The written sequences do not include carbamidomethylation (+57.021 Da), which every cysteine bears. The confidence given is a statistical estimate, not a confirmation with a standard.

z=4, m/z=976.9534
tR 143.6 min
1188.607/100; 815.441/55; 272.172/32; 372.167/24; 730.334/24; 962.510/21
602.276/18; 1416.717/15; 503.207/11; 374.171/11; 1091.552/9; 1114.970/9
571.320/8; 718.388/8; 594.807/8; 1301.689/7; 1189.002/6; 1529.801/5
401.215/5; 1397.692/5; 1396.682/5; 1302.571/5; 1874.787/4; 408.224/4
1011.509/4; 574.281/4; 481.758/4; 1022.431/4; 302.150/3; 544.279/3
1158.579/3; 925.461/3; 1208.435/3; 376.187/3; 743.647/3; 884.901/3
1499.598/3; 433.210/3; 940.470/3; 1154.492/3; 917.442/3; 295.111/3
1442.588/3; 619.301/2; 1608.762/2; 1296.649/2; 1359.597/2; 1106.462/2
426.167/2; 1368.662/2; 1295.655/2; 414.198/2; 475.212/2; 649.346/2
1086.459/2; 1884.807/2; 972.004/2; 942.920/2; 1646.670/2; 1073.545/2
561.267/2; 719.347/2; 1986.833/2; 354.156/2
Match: AHYMVQPLAFHTPDCN[+0.9840]CQGFIDLPEFPFGLEPR
Reliability: 95%
Formula: C178H254N44O50S3 | Calculated monoisotopic mass: 3903.7848 Da | Error: -0.1 ppm | Intensity explained: 89% | Backbone bonds with an ion: 25 of 32 | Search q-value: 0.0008 | Observed mass: 3903.784 Da | Order not fixed by the main ion series: A1-Y3, H11-T12, P13-D14, N16-C17, G29-L30, P32-R33
Peak labels:
y10: 1188.607
y7: 815.441
y2: 272.172
b3: 372.167
b6: 730.334
y8: 962.510
b5: 602.276
y12: 1416.717
b4: 503.207
internal PEF: 374.171
y9: 1091.552
b19++: 1114.970
y5: 571.320
y6: 718.388
y10++: 594.807
y11: 1301.689
y13: 1529.801
y3: 401.215
b12 13C: 1397.692
b12: 1396.682
b22++: 1302.571
y7++: 408.224
b9: 1011.509
a5: 574.281
y8++: 481.758
b17++: 1022.431
internal PFG: 302.150
internal PFGLE: 544.279
b10: 1158.579
internal FID: 376.187
b19+++: 743.647
b15++: 884.901
internal GFID: 433.210
b8: 940.470
internal YM: 295.111
b14: 1608.762
b19-NH3++: 1106.462
b7++: 414.198
a4: 475.212
b18++: 1086.459
y9-H2O: 1073.545
b3-H2O: 354.156

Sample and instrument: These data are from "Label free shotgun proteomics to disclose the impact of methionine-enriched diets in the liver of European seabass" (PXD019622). The sample was taken from Dicentrarchus labrax. enzyme=trypsin. MS used: Q Exactive.